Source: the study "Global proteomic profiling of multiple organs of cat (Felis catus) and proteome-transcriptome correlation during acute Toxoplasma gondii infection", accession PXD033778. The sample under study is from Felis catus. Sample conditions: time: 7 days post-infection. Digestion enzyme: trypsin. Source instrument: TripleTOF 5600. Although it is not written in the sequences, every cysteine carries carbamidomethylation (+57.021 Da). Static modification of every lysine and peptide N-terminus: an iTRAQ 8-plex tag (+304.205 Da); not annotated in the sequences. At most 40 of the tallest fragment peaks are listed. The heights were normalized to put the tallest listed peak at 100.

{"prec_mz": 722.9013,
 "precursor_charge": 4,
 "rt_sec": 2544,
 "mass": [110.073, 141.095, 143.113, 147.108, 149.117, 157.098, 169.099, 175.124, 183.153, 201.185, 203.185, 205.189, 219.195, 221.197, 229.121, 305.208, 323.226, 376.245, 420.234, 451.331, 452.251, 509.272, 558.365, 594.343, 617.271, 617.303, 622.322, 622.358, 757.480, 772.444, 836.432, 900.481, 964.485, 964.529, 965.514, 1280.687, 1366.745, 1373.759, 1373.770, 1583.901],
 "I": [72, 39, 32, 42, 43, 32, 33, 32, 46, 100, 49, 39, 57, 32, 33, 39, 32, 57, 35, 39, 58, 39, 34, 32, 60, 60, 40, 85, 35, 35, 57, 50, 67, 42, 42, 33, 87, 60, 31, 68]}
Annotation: {"b1": 452.251, "b2": 509.272, "b3": 622.358, "y10": 1373.770, "y12": 1583.901}
Best candidate: M[+15.9949]GLVDQLVEPLGPGLKPSEER
ID confidence: fairly high, 90%
Mods: oxidation on M1
Cleavages seen: 5 of 20
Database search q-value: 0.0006
From protein: enoyl-CoA hydratase (HADHA, A0ABI7XMS2)
Taxon: Felis catus
Measured neutral mass: 2887.576 Da